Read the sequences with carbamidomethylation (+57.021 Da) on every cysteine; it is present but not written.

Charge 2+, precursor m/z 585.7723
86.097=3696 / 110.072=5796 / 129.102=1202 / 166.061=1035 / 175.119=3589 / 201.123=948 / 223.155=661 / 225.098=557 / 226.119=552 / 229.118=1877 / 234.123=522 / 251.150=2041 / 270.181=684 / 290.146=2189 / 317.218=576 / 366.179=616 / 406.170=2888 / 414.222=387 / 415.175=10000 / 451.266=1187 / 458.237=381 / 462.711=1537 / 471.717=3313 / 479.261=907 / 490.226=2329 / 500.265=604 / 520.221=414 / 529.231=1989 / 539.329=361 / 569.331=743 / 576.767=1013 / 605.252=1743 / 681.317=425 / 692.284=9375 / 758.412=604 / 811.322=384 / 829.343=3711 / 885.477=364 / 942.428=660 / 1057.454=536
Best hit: IDIHSDAEDR (confidence 99%)
PTMs: none
Chemical formula: C47H75N15O20
Theoretical neutral mass: 1169.5313 Da
Mass error: -1.1 ppm
Intensity explained: 88%
Bond coverage: 8 of 9
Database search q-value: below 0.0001
Protein: Transcription termination/antitermination protein NusA (nusA, Q0RDS2)
Observed mass: 1169.530 Da
Explained peaks:
| m/z | ion |
|---|---|
| 415.175 | y7++ |
| 692.284 | y6 |
| 110.072 | imm(H) |
| 829.343 | y7 |
| 86.097 | imm(L/I) |
| 175.119 | y1 |
| 471.717 | y8++ |
| 406.170 | y7-H2O++ |
| 490.226 | y4 |
| 290.146 | y2 |
| 251.150 | int. IH |
| 529.231 | y9++ |
| 229.118 | b2 |
| 605.252 | y5 |
| 462.711 | y8-H2O++ |
| 451.266 | a4 |
| 576.767 | prec-H2O++ |
| 201.123 | a2 |
| 479.261 | b4 |
| 223.155 | int. IH-CO |
| 942.428 | y8 |
| 366.179 | int. DIH |
| 225.098 | int. HS |
| 1057.454 | y9 |
| 681.317 | b6 |
| 520.221 | y9-H2O++ |

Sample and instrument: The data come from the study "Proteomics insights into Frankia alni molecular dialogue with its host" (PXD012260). Sample source (organism): Frankia alni ACN14a. The sample: strain: ACN14a. Protease used: trypsin. MS/MS acquired on Q Exactive.